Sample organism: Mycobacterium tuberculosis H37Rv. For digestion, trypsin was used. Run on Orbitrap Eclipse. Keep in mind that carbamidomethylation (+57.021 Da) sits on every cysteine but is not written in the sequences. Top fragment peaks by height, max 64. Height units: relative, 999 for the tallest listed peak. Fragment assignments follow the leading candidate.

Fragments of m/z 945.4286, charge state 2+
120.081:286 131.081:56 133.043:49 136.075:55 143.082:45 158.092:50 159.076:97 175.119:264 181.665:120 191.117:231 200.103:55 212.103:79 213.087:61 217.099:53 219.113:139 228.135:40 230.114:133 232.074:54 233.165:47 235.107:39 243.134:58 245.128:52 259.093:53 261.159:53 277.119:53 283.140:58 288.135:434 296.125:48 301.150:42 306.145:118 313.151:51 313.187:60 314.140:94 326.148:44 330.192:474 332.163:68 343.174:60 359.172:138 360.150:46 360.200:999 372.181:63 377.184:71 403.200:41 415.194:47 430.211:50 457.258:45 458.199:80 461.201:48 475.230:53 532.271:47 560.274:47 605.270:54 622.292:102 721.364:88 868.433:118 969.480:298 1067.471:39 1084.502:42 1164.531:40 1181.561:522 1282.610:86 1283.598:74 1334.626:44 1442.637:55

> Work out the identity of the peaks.
120.08 = imm. F, 131.08 = int(SA-CO), 133.04 = imm. C(cam), 143.08 = int(AA), 158.09 = y1-NH3, 159.08 = int(SA), 175.12 = y1, 191.12 = a2, 212.10 = int(SAA-H2O), 213.09 = int(PD), 217.10 = int(FS-H2O), 219.11 = b2, 230.11 = int(SAA), 232.07 = int(AC), 235.11 = int(FS), 288.14 = b3-H2O, 306.15 = b3, 343.17 = y3-NH3, 359.17 = b4-H2O, 360.20 = y3, 377.18 = b4, 430.21 = b5-H2O, 458.20 = y4-NH3, 461.20 = int(PDTF), 475.23 = y4, 560.27 = int(PDTFV), 605.27 = y5-NH3, 622.29 = y5, 721.36 = y6, 868.43 = y7, 969.48 = y8, 1067.47 = y9-NH3, 1084.50 = y9, 1164.53 = y10-NH3, 1181.56 = y10, 1282.61 = y11, 1442.64 = y12

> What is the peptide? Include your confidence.
AFSAACTPDTFVFDGQR
Assignment confidence: confident, 99%

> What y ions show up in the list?
y1, y3, y4, y5, y6, y7, y8, y9, y10, y11 and y12.

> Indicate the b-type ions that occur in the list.
b2, b3 and b4.